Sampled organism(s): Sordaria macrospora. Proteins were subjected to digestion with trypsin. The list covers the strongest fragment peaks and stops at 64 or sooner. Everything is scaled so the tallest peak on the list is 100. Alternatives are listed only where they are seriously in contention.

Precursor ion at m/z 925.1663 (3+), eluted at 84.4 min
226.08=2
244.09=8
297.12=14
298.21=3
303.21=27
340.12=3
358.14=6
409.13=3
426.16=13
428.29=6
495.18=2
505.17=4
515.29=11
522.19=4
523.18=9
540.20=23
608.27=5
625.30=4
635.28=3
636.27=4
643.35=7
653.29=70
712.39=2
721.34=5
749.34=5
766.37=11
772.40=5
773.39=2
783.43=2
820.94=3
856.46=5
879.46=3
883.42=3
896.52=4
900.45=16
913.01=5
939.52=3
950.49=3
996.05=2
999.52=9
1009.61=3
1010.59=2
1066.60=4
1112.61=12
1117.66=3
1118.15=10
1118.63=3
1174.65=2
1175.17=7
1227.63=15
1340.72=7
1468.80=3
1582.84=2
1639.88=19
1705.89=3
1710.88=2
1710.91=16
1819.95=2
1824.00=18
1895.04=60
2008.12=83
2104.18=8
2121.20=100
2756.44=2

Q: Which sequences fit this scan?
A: [Gln->pyro-Glu]-QANENIIIALAGNKLDLVQEQPDKR [0.99]

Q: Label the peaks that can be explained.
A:
mz,ion
226.08,internal NE-H2O
244.09,internal NE
297.12,b(3)
298.21,internal IIA
303.21,y(2)
340.12,internal NEN-H2O
358.14,internal NEN
409.13,b(4)-NH3
426.16,b(4)
515.29,y(4)
522.19,b(5)-H2O
523.18,b(5)-NH3
540.20,b(5)
625.30,a(6)
635.28,b(6)-H2O
636.27,b(6)-NH3
643.35,y(5)
653.29,b(6)
749.34,b(7)-NH3
766.37,b(7)
772.40,y(6)
879.46,b(8)
883.42,y(7)-NH3
900.45,y(7)
939.52,y(17)-NH3^2+
950.49,b(9)
996.05,y(18)-NH3^2+
999.52,y(8)
1112.61,y(9)
1117.66,y(20)^2+
1174.65,y(21)^2+
1227.63,y(10)
1340.72,y(11)
1468.80,y(12)
1582.84,y(13)
1639.88,y(14)
1710.91,y(15)
1824.00,y(16)
1895.04,y(17)
2008.12,y(18)
2104.18,y(19)-NH3
2121.20,y(19)